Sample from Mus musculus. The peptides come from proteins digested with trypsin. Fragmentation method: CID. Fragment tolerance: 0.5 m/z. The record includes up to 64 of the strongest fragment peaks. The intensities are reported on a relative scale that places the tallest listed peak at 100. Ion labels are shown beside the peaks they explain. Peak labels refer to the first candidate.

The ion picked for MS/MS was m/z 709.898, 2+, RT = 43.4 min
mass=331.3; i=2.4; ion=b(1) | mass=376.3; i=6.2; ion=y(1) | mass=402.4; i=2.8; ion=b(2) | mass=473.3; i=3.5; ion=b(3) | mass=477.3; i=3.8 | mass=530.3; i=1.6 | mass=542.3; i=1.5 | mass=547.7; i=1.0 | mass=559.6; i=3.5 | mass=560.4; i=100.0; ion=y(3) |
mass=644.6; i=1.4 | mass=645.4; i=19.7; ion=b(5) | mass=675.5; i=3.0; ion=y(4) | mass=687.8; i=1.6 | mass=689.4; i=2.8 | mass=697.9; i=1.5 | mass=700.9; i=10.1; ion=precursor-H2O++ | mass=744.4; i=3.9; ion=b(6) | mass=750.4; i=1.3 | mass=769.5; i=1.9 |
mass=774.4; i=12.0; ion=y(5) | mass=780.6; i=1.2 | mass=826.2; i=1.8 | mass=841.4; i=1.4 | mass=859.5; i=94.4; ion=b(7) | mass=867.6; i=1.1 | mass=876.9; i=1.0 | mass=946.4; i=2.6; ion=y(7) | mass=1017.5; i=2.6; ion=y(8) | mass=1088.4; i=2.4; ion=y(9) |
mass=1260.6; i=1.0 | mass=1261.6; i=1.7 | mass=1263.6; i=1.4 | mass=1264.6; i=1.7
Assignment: (tmt)-TAAGDVDPSK(tmt)
Probability correct: 99%
Modified residues: a TMT 6/10/11-plex tag on the N-terminus and a TMT 6/10/11-plex tag on K10; Monoisotopic mass: 1417.7819 Da; Share of listed intensity explained: 89%; Observed mass: 1417.781 Da; Peptide ends: one end was not made by the enzyme; Residues the ladder does not order: G4-D5, P8-S9